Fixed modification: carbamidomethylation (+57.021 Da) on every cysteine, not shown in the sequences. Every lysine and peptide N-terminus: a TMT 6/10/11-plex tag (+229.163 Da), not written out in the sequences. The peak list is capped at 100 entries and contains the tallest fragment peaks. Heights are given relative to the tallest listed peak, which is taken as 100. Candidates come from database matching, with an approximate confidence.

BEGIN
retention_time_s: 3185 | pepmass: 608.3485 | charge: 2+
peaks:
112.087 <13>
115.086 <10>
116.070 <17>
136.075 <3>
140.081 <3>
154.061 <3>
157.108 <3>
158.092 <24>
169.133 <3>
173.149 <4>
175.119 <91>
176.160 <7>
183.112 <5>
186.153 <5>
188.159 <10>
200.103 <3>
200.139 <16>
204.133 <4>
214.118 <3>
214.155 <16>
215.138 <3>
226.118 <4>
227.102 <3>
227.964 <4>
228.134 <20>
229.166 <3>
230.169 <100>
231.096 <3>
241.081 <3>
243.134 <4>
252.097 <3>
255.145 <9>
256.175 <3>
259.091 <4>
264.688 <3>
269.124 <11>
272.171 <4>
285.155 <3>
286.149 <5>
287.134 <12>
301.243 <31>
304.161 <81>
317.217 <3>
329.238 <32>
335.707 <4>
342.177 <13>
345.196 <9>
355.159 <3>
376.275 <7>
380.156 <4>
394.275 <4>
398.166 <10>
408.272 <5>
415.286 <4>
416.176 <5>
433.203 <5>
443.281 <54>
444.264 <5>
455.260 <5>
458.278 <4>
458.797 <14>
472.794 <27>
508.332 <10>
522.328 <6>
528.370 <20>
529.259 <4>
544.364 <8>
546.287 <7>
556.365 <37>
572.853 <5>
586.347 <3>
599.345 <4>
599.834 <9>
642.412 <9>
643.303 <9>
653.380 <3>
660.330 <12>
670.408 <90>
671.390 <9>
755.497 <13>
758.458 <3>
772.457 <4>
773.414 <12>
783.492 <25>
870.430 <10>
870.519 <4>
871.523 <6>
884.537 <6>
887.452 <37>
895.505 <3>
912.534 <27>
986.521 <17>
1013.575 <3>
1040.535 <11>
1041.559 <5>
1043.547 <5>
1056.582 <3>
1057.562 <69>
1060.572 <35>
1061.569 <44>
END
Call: VNINIEER
Probability: 99%
Modifications: only the fixed ones
Formula: C49[13C]4H91N14[15N]O17
Theoretical neutral mass: 1214.6822 Da
Error: +0.2 ppm
Matched intensity: 64%
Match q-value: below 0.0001
Protein: Drosophila dodeca-satellite protein 1 (Dp1, Q9U982)
Protein positions: 483-490
Species: Drosophila melanogaster
Neutral mass: 1214.682 Da
Order not shown by the fragments: none
Fragment assignments:
230.17: cleaved tag
175.12: y1
670.41: b4
304.16: y2
443.28: b2
556.37: b3
887.45: y7
329.24: b1
301.24: a1
912.53: b6
783.49: b5
158.09: y1-NH3
228.13: int NI
528.37: a3
200.14: int NI-CO
112.09: Imm-R-NH3
342.18: int NIN
755.50: a5
773.41: y6
660.33: y5
287.13: y2-NH3
870.43: y7-NH3
643.30: y5-NH3
642.41: a4
599.83: p-NH3²⁺
546.29: y4
884.54: a6
455.26: int NINI
433.20: y3
286.15: y2-H2O
416.18: y3-NH3
243.13: int IE
599.35: p-H2O²⁺
415.29: a2
529.26: y4-NH3
259.09: int EE
895.51: b6-NH3
241.08: int EE-H2O
653.38: b4-NH3
157.11: y1-H2O
231.10: int EE-CO
215.14: int IE-CO

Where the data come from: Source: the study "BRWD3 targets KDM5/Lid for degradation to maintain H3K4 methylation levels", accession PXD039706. Sampled organism(s): Drosophila melanogaster. Experimental condition: material: embryos; time: 18-24 h after egg laying; extract: anti-HA immunoprecipitation; mixed conditions: BRWD3-HA IP and Oregon-R control IP, 3 replicates each. The protein sample was treated with trypsin for digestion. Run on Orbitrap Fusion, fragmented with HCD.